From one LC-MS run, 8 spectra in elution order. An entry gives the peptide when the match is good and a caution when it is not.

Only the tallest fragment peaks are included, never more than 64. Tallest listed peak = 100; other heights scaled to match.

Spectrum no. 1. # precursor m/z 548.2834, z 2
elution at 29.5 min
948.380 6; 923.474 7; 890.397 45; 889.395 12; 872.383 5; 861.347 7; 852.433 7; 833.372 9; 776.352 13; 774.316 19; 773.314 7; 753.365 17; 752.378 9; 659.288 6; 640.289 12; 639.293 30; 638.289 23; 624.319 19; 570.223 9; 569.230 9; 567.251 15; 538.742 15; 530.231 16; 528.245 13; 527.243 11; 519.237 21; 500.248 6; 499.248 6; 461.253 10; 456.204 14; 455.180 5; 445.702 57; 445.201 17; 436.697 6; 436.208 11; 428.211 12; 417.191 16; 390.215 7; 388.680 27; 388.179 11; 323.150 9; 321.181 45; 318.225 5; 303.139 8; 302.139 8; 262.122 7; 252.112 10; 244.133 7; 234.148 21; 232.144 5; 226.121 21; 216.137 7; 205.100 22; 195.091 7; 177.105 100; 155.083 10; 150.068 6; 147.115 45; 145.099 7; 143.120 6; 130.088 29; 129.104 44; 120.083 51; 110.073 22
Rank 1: ATAVQ(+0.98)YAGTGR - 0.90
Interpreted peaks: 232.144 -> y2, 390.215 -> y4, 461.253 -> y5, 624.319 -> y6, 753.365 -> y7, 852.433 -> y8, 923.474 -> y9, 244.133 -> b3, 155.083 -> b2-H2O, 226.121 -> b3-H2O, 145.099 -> a2, 216.137 -> a3

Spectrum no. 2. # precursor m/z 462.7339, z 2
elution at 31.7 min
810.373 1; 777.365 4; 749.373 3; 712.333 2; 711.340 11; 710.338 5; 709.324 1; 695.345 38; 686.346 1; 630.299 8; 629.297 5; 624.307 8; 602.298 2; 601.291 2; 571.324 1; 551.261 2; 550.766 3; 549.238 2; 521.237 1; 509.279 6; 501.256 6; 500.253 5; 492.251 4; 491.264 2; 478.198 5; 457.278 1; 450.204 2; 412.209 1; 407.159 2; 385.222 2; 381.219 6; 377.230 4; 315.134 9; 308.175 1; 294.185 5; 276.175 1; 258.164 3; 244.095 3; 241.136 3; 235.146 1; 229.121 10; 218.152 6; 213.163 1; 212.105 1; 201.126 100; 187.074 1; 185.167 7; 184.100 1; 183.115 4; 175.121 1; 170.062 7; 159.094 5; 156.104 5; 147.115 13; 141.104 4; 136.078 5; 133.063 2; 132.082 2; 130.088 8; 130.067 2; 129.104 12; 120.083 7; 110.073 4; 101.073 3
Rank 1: DIADQYAK picked at isotope +1 - 0.99
Interpreted peaks: 147.115 -> y1, 218.152 -> y2, 381.219 -> y3, 509.279 -> y4, 624.307 -> y5, 695.345 -> y6, 229.121 -> b2, 129.104 -> y1-H2O, 130.088 -> y1-NH3, 491.264 -> y4-H2O, 492.251 -> y4-NH3, 201.126 -> a2, 187.074 -> int. AD, 244.095 -> int. DQ, 315.134 -> int. ADQ, 407.159 -> int. DQY, 478.198 -> int. ADQY, 101.073 -> Q immonium, 136.078 -> Y immonium

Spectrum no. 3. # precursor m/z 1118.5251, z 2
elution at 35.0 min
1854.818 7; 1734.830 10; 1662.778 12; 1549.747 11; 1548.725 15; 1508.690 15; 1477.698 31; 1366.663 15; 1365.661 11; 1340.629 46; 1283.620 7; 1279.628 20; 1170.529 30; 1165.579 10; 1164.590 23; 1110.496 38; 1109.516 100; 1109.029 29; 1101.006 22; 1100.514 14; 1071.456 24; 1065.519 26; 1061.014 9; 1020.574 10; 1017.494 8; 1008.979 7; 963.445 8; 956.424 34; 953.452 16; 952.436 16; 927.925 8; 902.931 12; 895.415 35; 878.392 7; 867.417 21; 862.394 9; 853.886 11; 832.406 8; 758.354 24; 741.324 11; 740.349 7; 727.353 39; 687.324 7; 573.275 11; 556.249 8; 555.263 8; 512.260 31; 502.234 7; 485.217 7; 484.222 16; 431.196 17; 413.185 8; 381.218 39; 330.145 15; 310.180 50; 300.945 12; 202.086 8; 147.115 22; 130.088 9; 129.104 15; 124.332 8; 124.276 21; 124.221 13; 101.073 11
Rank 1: NSQTAANAHGIVDNDSQMAYK picked at isotope +1 - 0.99
Interpreted peaks: 147.115 -> y1, 310.180 -> y2, 381.218 -> y3, 512.260 -> y4, 727.353 -> y6, 956.424 -> y8, 1071.456 -> y9, 1170.529 -> y10, 1283.620 -> y11, 1340.629 -> y12, 1477.698 -> y13, 1548.725 -> y14, 1662.778 -> y15, 867.417 -> y16++, 902.931 -> y17++, 953.452 -> y18++, 1017.494 -> y19++, 202.086 -> b2, 330.145 -> b3, 431.196 -> b4, 502.234 -> b5, 573.275 -> b6, 758.354 -> b8, 895.415 -> b9, 952.436 -> b10, 1065.519 -> b11, 1164.590 -> b12, 1279.628 -> b13, 1508.690 -> b15, 862.394 -> b17++, 1854.818 -> b18, 927.925 -> b18++, 963.445 -> b19++, 129.104 -> y1-H2O, 130.088 -> y1-NH3, 1008.979 -> y19-NH3++, 413.185 -> b4-H2O, 484.222 -> b5-H2O, 555.263 -> b6-H2O, 556.249 -> b6-NH3, 740.349 -> b8-H2O, 741.324 -> b8-NH3, 878.392 -> b9-NH3, 853.886 -> b17-NH3++, 1109.029 -> prec-H2O++, 1109.516 -> prec-NH3++, 101.073 -> Q immonium

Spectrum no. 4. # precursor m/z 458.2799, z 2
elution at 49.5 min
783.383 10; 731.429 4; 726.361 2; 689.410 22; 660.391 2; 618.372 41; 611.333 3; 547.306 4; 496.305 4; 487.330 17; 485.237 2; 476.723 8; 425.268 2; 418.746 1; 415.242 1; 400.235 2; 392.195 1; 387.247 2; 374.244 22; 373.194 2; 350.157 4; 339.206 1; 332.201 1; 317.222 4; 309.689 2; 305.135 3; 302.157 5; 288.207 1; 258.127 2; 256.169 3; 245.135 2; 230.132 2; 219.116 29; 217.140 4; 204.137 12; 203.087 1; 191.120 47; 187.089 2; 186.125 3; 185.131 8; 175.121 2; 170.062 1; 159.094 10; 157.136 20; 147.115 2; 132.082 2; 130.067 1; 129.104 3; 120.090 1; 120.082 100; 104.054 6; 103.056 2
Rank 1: AIALFGAPR - 0.60
Interpreted peaks: 175.121 -> y1, 400.235 -> y4, 547.306 -> y5, 660.391 -> y6, 731.429 -> y7, 185.131 -> b2, 256.169 -> b3, 157.136 -> a2, 332.201 -> int. ALF, 373.194 -> int. FGAP, 120.082 -> F immonium

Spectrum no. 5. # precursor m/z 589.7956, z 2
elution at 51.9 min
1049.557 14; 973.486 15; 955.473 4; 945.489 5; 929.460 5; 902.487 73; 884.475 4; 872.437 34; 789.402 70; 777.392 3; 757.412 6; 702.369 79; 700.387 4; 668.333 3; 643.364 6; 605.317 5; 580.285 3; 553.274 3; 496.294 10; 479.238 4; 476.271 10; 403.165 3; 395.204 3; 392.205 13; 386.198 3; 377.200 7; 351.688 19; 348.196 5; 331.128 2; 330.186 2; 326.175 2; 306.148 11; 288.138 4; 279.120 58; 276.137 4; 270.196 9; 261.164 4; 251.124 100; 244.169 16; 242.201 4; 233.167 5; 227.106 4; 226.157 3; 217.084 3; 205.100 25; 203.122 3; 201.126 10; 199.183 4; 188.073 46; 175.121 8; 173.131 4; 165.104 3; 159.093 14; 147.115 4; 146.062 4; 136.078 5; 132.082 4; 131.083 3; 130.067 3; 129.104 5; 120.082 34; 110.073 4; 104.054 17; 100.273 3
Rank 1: no confident match

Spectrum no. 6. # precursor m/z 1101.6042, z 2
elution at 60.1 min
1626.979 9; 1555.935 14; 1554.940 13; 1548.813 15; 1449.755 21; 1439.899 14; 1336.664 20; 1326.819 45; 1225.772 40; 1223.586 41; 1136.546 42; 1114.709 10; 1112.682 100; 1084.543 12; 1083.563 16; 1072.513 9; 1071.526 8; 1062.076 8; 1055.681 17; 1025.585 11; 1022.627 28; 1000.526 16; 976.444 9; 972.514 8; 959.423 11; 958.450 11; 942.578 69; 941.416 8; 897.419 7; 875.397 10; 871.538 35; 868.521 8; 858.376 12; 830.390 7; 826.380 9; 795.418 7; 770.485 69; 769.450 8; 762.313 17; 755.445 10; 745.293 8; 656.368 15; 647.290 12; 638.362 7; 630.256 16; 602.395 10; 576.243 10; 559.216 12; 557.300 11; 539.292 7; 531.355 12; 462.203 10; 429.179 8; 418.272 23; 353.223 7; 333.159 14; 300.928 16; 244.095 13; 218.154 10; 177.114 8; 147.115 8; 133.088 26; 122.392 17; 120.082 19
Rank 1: FANENADLTLGIATPAALSLAK picked at isotope +1 - 0.99
Interpreted peaks: 147.115 -> y1, 218.154 -> y2, 418.272 -> y4, 531.355 -> y5, 602.395 -> y6, 770.485 -> y8, 871.538 -> y9, 942.578 -> y10, 1112.682 -> y12, 1225.772 -> y13, 1326.819 -> y14, 1439.899 -> y15, 1554.940 -> y16, 333.159 -> b3, 462.203 -> b4, 576.243 -> b5, 647.290 -> b6, 762.313 -> b7, 875.397 -> b8, 976.444 -> b9, 769.450 -> y16-NH3++, 559.216 -> b5-NH3, 630.256 -> b6-NH3, 745.293 -> b7-NH3, 858.376 -> b8-NH3, 958.450 -> b9-H2O, 959.423 -> b9-NH3, 1071.526 -> b10-H2O, 1072.513 -> b10-NH3, 244.095 -> int. NE, 353.223 -> int. PAAL, 429.179 -> int. ANEN, 120.082 -> F immonium, 1555.935 -> y16 iso1

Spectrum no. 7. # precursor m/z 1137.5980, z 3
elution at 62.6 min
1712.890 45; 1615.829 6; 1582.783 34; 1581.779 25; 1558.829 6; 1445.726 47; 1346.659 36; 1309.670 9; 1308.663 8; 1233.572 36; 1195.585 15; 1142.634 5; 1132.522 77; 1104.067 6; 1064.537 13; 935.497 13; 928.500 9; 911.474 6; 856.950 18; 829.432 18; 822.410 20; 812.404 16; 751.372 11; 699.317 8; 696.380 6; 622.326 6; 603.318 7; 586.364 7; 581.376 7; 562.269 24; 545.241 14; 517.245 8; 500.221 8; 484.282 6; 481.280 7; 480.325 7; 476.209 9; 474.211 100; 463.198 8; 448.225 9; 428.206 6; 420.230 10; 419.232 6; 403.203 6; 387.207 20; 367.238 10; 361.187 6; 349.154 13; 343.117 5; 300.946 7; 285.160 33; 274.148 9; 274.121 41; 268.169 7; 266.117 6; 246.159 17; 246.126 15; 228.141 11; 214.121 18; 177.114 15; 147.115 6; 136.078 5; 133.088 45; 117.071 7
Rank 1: unknown

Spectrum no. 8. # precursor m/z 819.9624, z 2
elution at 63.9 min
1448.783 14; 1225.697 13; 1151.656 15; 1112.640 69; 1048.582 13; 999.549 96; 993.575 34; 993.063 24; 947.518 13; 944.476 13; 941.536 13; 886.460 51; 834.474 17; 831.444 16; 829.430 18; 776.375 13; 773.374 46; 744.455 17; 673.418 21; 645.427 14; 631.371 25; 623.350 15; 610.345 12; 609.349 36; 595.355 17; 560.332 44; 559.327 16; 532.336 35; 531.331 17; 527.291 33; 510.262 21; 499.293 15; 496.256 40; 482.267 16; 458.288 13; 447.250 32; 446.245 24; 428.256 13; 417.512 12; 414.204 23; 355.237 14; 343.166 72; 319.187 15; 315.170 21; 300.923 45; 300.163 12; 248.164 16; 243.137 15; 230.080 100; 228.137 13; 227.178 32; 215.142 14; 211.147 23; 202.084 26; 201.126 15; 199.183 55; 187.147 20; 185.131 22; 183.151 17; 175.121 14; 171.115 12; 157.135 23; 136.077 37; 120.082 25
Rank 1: ALDNLIILSEEIN(-17.03)AK - 0.60
Interpreted peaks: 315.170 -> y3, 428.256 -> y4, 773.374 -> y7, 886.460 -> y8, 999.549 -> y9, 1112.640 -> y10, 185.131 -> b2, 300.163 -> b3, 414.204 -> b4, 527.291 -> b5, 201.126 -> y2-NH3, 510.262 -> b5-NH3, 623.350 -> b6-NH3, 157.135 -> a2, 499.293 -> a5, 343.166 -> int. LDN

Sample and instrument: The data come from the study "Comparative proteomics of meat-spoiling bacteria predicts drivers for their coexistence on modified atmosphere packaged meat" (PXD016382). The peptides come from proteins digested with trypsin. MS2 spectra: HCD, acquired on Q Exactive HF-X.